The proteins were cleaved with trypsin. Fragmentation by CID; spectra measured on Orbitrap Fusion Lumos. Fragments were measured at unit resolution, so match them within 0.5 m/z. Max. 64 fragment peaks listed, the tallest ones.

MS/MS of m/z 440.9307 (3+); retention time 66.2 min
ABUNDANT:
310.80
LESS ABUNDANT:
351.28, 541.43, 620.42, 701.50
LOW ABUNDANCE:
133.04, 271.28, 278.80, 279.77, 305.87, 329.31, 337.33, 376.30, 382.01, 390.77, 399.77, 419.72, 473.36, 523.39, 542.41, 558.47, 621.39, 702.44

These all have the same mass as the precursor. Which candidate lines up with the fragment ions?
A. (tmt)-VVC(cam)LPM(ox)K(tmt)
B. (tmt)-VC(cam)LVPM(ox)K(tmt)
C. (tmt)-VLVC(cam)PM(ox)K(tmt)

Final answer: C, (tmt)-VLVC(cam)PM(ox)K(tmt).

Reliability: very high, 99%
Ion assignments:
| m/z | ion |
|---|---|
| 376.30 | y1 +K(tmt) |
| 620.42 | y3 +PM(ox) |
| 310.80 | y3^2 |
| 329.31 | b1 +(tmt)-V |
| 541.43 | b3 +LV |
| 271.28 | b3^2 |
| 701.50 | b4 +C(cam) |
| 351.28 | b4^2 |
| 390.77 | y4^2 or b5-H2O^2 |
| 542.41 | b3 iso1 |
| 621.39 | y3 iso1 |
| 702.44 | b4 iso1 |